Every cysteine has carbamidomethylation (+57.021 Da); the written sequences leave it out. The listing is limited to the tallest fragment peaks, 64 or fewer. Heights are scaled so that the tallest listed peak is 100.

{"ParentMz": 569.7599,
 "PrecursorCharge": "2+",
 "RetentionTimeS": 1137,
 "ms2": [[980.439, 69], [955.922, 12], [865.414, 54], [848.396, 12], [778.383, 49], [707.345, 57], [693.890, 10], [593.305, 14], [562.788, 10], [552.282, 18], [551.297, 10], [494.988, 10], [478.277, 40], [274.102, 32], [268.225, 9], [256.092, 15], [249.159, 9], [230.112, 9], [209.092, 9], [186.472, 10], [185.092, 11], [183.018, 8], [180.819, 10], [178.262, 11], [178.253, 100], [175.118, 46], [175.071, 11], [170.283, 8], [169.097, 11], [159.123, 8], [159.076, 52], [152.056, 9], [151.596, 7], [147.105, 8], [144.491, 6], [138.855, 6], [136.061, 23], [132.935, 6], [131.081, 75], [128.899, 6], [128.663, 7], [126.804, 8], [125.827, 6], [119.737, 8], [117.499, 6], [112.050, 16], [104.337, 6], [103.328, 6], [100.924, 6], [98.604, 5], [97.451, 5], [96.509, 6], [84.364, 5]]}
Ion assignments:
- 131.081: a2
- 980.439: y9
- 707.345: y6
- 865.414: y8
- 159.076: b2
- 778.383: y7
- 175.118: y1
- 478.277: y4
- 274.102: b3
- 256.092: b3-18
- 593.305: y5
- 848.396: y8-17
Ranking:
1. SADSANDGFVR	confident
Modified residues: none; Elemental formula: C46H71N15O19; Cleavages seen: 7 of 10; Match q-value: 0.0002; From protein: Heterogeneous nuclear ribonucleoprotein F (HNRNPF, P52597); Position in protein: 104-114; Measured neutral mass: 1137.505 Da; Stretches of unproven order: S1-A2, G8-V10

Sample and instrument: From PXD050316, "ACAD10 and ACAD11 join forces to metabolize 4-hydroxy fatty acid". Sample organism: Homo sapiens. Sample details: material: cell lysate affinity pull-down; extract: anti-HA pull-down. Proteolysis: trypsin. Instrument and fragmentation method: Orbitrap Fusion Lumos, HCD.